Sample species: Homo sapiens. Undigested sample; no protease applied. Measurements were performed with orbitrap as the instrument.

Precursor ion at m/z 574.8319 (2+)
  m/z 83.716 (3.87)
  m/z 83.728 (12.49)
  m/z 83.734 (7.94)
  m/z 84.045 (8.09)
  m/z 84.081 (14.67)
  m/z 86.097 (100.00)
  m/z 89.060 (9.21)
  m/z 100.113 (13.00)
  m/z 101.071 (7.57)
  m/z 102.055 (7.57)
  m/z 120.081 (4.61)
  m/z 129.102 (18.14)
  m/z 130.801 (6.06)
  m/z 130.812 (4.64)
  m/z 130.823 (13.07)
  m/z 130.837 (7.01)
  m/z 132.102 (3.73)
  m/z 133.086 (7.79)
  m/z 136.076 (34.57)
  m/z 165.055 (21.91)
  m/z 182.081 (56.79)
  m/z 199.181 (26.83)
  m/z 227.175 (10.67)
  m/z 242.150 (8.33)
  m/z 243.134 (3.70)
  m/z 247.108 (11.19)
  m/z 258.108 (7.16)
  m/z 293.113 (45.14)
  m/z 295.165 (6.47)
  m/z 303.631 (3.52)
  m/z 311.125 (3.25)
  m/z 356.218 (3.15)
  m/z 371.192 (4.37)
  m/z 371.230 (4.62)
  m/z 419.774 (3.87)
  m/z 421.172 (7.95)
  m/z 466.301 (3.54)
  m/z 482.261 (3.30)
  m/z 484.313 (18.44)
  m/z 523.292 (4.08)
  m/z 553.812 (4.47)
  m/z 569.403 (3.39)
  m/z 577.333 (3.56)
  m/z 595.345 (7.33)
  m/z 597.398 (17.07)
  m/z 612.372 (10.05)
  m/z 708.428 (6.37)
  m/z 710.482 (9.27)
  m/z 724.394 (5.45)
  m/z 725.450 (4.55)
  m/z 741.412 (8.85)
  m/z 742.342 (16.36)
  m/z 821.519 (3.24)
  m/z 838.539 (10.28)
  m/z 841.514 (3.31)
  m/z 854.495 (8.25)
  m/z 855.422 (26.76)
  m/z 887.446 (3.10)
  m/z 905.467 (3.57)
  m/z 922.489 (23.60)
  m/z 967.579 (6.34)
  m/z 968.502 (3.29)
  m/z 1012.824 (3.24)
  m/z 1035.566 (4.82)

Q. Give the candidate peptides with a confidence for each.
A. {"ILKEILQEY": "99%"}

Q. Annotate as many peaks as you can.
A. 84.05 imm. E-H2O; 84.08 imm. K-NH3; 86.10 imm. L/I; 101.07 imm. Q; 102.06 imm. E; 136.08 imm. Y; 182.08 y1; 199.18 a2; 227.18 b2; 242.15 int(LQ); 243.13 int(EI); 258.11 int(QE); 293.11 y2-H2O; 311.13 y2; 356.22 int(EIL); 371.19 int(LQE); 371.23 int(LKE); 419.77 b7 2+; 421.17 y3-H2O; 466.30 b4-H2O; 484.31 b4; 569.40 a5; 597.40 b5; 710.48 b6; 821.52 b7-NH3; 838.54 b7; 905.47 y7-NH3; 922.49 y7; 967.58 b8; 1035.57 y8

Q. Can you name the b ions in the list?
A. b2, b4, b5, b6, b7 and b8.